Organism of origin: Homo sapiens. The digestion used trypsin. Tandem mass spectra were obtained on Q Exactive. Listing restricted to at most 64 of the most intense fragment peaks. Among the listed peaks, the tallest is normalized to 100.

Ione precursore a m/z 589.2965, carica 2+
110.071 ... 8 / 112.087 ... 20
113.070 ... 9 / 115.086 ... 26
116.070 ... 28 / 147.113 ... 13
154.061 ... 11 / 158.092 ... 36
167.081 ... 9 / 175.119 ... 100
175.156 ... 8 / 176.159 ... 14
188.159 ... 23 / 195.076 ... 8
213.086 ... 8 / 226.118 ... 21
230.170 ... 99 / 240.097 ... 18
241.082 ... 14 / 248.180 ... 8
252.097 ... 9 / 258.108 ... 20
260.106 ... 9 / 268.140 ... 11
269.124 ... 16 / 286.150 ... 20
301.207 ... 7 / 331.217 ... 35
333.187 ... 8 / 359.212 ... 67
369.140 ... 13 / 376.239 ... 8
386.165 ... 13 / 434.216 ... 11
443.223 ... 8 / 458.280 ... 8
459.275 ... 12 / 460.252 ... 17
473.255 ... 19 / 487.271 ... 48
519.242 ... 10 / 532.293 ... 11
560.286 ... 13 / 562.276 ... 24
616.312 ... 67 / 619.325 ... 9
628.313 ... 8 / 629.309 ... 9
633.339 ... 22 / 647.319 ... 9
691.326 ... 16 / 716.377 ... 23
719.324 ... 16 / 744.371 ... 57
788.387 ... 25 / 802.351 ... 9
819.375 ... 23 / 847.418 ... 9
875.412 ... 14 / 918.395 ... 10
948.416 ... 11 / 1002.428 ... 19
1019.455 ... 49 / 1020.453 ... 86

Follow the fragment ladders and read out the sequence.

Taking the precursor at m/z 589.2965 with its charge of 2+, we get a neutral mass of 1176.578 Da.

With water plus a proton (19.018) as the starting point, the y ladder from the C-terminus reads:
y1 175.119: +156.101 = R
y3 434.216: +259.097 = a gap, perhaps C(+57.02) + V, or M + Q
y4 562.276: +128.060 = Q
y6 819.375: +257.099 = a gap, perhaps A + W, or C(+57.02) + P, or E + Q
What remains between the final y ion and the whole peptide (MH+)? 358.21 = E with the terminal +229.16

b ladder (N-terminus first), start = proton (1.007):
b1 359.212: +358.205 = E with the terminal +229.16
b2 487.271: +128.059 = Q
b3 616.312: +129.041 = E
b4 744.371: +128.059 = Q
b5 875.412: +131.041 = M
Last b ion to MH+ minus water: 284.16 = a gap, perhaps Q + R

Across the two ladders, b 875.412 to the complement of y 175.119: 128.06 = Q

(+229.16)-EQEQMQR, calculated mass 1176.576 Da, is the peptide that was matched.

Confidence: high
Matched peaks:
imm R-NH3: 112.087
y1-NH3: 158.092
y1: 175.119
tag ion: 230.170
y2-NH3: 286.150
a1: 331.217
b1: 359.212
internal-QEQ: 386.165
y3: 434.216
a2: 459.275
b2: 487.271
y4: 562.276
b3: 616.312
a4: 716.377
b4: 744.371
y6-NH3: 802.351
y6: 819.375
a5: 847.418
b5: 875.412
Further peaks fit a co-eluting peptide: (+229.16)-ENSSSQDPQTEGTR (3+, m/z 588.94): y3 333.187, b2 473.255, b3 560.286, b4 647.319, y7 788.387